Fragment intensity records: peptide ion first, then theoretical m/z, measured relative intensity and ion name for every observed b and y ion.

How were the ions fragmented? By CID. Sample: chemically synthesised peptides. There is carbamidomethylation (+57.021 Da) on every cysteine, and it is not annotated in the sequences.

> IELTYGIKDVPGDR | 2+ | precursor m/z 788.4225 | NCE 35
243.134 40 b2
356.218 30 b3
393.709 20 y7^2
444.220 370 y4
457.266 30 b4
478.762 30 y9^2
543.289 999 y5
560.293 110 y10^2
610.817 200 y11^2
620.329 20 b5
658.315 360 y6
667.359 619 y12^2
677.350 50 b6
731.880 140 y13^2
899.495 110 y8
918.529 10 b8
956.516 509 y9
1033.556 559 b9
1119.579 240 y10
1132.625 250 b10
1220.627 100 y11
1333.711 50 y12
1401.726 130 b13

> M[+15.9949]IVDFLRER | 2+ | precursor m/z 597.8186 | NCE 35
175.119 90 y1
261.127 100 b2
304.162 50 y2
360.195 999 b3
418.225 90 y6^2
446.241 10 b7^2
460.263 30 y3
467.759 100 y7^2
475.222 330 b4
510.763 20 b8^2
524.301 60 y8^2
573.347 70 y4
622.291 20 b5
720.415 599 y5
735.375 20 b6
835.442 60 y6
891.476 40 b7
934.510 50 y7
1020.518 270 b8
1047.595 20 y8

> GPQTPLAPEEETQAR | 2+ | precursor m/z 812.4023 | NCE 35
283.140 30 b3
384.188 120 b4
475.262 30 y4
480.225 20 y8^2
481.241 10 b5
572.286 10 y10^2
594.325 50 b6
604.305 40 y5
620.812 180 y11^2
665.362 270 b7
671.336 70 y12^2
733.348 80 y6
735.365 80 y13^2
762.414 40 b8
783.892 100 y14^2
862.390 30 y7
891.457 10 b9
959.443 999 y8
1020.500 40 b10
1030.480 220 y9
1143.564 40 y10
1149.542 30 b11
1240.617 909 y11
1341.664 100 y12
1378.649 10 b13
1449.686 10 b14
1469.723 10 y13

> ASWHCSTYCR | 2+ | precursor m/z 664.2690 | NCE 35
335.150 97 y2
423.665 64 y6^2
482.215 226 b4
492.195 838 y7^2
498.213 129 y3
577.213 193 b9^2
585.234 516 y8^2
599.261 193 y4
628.750 322 y9^2
642.245 677 b5
686.293 451 y5
729.277 64 b6
830.325 32 b7
846.323 999 y6
983.382 354 y7
993.388 32 b8
1153.419 97 b9
1169.462 32 y8

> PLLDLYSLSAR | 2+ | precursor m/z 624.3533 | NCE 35
211.144 258 b2
246.156 32 y2
324.228 161 b3
333.188 193 y3
405.229 64 y7^2
439.255 451 b4
446.272 161 y4
462.743 64 y8^2
519.285 97 y9^2
533.304 774 y5
552.339 451 b5
575.827 161 y10^2
696.367 999 y6
715.403 258 b6
802.435 129 b7
809.452 483 y7
915.519 97 b8
924.479 709 y8
1002.551 97 b9
1037.563 935 y9
1073.588 32 b10
1150.647 129 y10

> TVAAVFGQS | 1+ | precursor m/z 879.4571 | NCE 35
272.160 10 b3
343.198 60 b4
438.198 220 y4
442.266 220 b5
537.267 130 y5
589.334 350 b6
608.304 140 y6
646.356 190 b7
679.341 300 y7
774.414 999 b8

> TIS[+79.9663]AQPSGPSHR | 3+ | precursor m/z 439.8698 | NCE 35
156.593 10 y2^2
175.119 20 y1
215.139 140 b2
248.635 50 y4^2
277.146 30 y5^2
312.178 20 y2
369.188 210 y7^2
382.137 40 b3
399.210 20 y3
433.217 250 y8^2
453.174 20 b4
468.736 60 y9^2
496.263 60 y4
552.235 999 y10^2
553.284 150 y5
581.233 60 b5
608.777 30 y11^2
640.316 10 y6
737.369 110 y7

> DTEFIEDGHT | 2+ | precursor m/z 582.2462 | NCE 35
217.082 120 b2
257.124 10 y2
314.146 70 y3
336.153 20 y6^2
346.124 210 b3
429.173 290 y4
474.209 300 y8^2
493.193 430 b4
522.717 280 b9^2
524.733 70 y9^2
558.215 999 y5
606.277 440 b5
671.299 769 y6
735.320 220 b6
818.368 719 y7
850.346 70 b7
907.368 20 b8
947.411 310 y8
1044.427 60 b9

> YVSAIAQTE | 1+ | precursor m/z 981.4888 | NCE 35
350.171 10 b3
377.167 70 y3
421.208 100 b4
448.204 90 y4
534.292 539 b5
561.288 140 y5
605.329 529 b6
632.325 110 y6
719.357 230 y7
733.388 909 b7
834.436 999 b8

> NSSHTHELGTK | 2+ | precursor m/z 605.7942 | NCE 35
202.082 182 b2
248.160 182 y2
274.158 91 y5^2
305.182 272 y3
332.644 91 b6^2
393.211 182 y7^2
418.266 545 y4
426.173 182 b4
453.707 182 b8^2
461.741 363 y8^2
482.218 182 b9^2
505.257 999 y9^2
527.221 818 b5
532.741 454 b10^2
547.309 545 y5
548.773 999 y10^2
664.280 272 b6
684.367 636 y6
785.415 908 y7
793.322 545 b7
906.406 454 b8
922.474 454 y8
963.428 182 b9
1009.506 363 y9
1064.476 545 b10

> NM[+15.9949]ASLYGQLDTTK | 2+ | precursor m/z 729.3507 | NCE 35
248.160 10 y2
262.086 180 b2
333.123 150 b3
349.208 90 y3
420.155 80 b4
464.235 220 y4
533.239 50 b5
577.319 190 y5
598.812 10 y11^2
672.329 90 y12^2
696.302 250 b6
705.378 140 y6
753.324 20 b7
762.399 909 y7
881.382 90 b8
925.463 999 y8
994.466 140 b9
1038.547 310 y9
1109.493 100 b10
1125.579 440 y10
1196.616 470 y11
1210.541 30 b11
1311.589 40 b12